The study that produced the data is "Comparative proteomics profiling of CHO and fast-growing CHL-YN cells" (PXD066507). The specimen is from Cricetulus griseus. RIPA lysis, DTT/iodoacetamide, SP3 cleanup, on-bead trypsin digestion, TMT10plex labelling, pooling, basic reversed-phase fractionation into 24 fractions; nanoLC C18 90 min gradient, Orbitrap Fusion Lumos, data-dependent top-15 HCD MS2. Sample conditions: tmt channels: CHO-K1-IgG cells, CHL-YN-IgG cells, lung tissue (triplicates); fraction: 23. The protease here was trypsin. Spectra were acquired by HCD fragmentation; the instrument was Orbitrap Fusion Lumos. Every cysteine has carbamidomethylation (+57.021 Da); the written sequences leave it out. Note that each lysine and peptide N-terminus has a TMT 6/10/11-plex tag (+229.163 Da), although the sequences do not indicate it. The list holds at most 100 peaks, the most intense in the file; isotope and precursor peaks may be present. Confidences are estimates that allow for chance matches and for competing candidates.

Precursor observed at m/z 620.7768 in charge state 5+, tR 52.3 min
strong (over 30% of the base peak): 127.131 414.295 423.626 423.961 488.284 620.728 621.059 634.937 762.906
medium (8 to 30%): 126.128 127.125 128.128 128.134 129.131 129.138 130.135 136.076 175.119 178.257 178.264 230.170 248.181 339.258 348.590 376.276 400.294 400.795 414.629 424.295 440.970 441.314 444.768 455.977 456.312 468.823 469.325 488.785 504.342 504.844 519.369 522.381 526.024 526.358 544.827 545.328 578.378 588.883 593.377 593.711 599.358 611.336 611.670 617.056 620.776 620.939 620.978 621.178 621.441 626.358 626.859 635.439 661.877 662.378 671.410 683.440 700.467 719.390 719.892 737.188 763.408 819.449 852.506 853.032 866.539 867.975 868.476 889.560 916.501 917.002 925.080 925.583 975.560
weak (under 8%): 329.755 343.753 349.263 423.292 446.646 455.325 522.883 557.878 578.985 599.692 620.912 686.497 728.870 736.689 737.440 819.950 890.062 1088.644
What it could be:
* KVKPQPPLSDAYLSGMPAKR (99%)
Elemental formula: C130[13C]16H243N31[15N]4O35S | Error: +0.9 ppm | Share of listed intensity explained: 66% | Cleavages seen: 14 of 19 | Neutral mass: 3098.848 Da | Residues whose order the peaks leave open: K1-V2, P4-Q5, G15-M16, P17-K19
Ion assignments: 126.128 -> tag reporter, 127.125 -> tag reporter, 127.131 -> tag reporter, 128.128 -> tag reporter, 128.134 -> tag reporter, 129.131 -> tag reporter, 129.138 -> tag reporter, 130.135 -> tag reporter, 136.076 -> immonium Y, 175.119 -> y1, 230.170 -> cleaved tag, 343.753 -> b2++, 348.590 -> b3+++, 423.626 -> b5+++, 423.961 -> b5+++ iso1, 424.295 -> b5+++ iso2, 444.768 -> y6++, 455.977 -> b6+++, 456.312 -> b6+++ iso1, 488.284 -> y7++, 488.785 -> y7++ iso1, 522.381 -> b3++, 522.883 -> b3++ iso1, 526.024 -> b8+++, 526.358 -> int(PAK), 544.827 -> y8++, 545.328 -> y8++ iso1, 578.985 -> y14+++, 593.377 -> b10+++, 593.711 -> b10+++ iso1, 611.336 -> y15+++, 611.670 -> y15+++ iso1, 617.056 -> b11+++, 620.776 -> precursor^5, 620.978 -> precursor^5 iso1, 621.178 -> precursor^5 iso2, 626.358 -> y9++, 626.859 -> y9++ iso1, 634.937 -> b5++, 635.439 -> b5++ iso1, 661.877 -> y10++, 662.378 -> y10++ iso1, 671.410 -> b12+++, 683.440 -> y4-NH3, 686.497 -> b2, 700.467 -> y4, 719.390 -> y11++, 719.892 -> y11++ iso1, 762.906 -> y12++, 763.408 -> y12++ iso1, 819.449 -> y13++, 819.950 -> y13++ iso1, 867.975 -> y14++, 868.476 -> y14++ iso1, 889.560 -> b10++, 890.062 -> b10++ iso1, 916.501 -> y15++, 917.002 -> y15++ iso1, 925.080 -> b11++, 925.583 -> b11++ iso1, 975.560 -> y7, 1088.644 -> y8